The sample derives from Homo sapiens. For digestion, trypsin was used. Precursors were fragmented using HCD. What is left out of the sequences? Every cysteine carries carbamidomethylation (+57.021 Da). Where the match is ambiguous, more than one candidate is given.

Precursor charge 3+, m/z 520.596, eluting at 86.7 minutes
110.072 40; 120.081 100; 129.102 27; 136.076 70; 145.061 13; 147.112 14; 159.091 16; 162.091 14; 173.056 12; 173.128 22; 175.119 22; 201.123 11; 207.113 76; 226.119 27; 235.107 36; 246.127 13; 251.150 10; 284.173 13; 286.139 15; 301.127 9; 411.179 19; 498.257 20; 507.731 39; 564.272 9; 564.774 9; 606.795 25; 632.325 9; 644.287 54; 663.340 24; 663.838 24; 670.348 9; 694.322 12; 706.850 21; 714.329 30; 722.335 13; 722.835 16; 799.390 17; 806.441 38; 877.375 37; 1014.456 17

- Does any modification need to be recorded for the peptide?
  None.

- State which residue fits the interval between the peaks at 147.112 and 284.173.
  Between the peaks lies a gap of 137.061, matching histidine (H), for which the residue mass is 137.059.

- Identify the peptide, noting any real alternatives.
  #1 FSIGDLQEEEKHK, 0.99

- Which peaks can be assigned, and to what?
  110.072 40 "imm. H"; 120.081 100 "imm. F"; 129.102 27 "y1-H2O"; 136.076 70 "none"; 145.061 13 "none"; 147.112 14 "y1"; 159.091 16 "none"; 162.091 14 "none"; 173.056 12 "none"; 173.128 22 "none"; 175.119 22 "none"; 201.123 11 "none"; 207.113 76 "a2"; 226.119 27 "none"; 235.107 36 "b2"; 246.127 13 "none"; 251.150 10 "none"; 284.173 13 "y2"; 286.139 15 "internal IGD"; 301.127 9 "none"; 411.179 19 "none"; 498.257 20 "none"; 507.731 39 "none"; 564.272 9 "none"; 564.774 9 "none"; 606.795 25 "y10^2+"; 632.325 9 "none"; 644.287 54 "none"; 663.340 24 "y11^2+"; 663.838 24 "y11^2+ iso1"; 670.348 9 "y5"; 694.322 12 "none"; 706.850 21 "y12^2+"; 714.329 30 "none"; 722.335 13 "none"; 722.835 16 "none"; 799.390 17 "y6"; 806.441 38 "none"; 877.375 37 "none"; 1014.456 17 "none"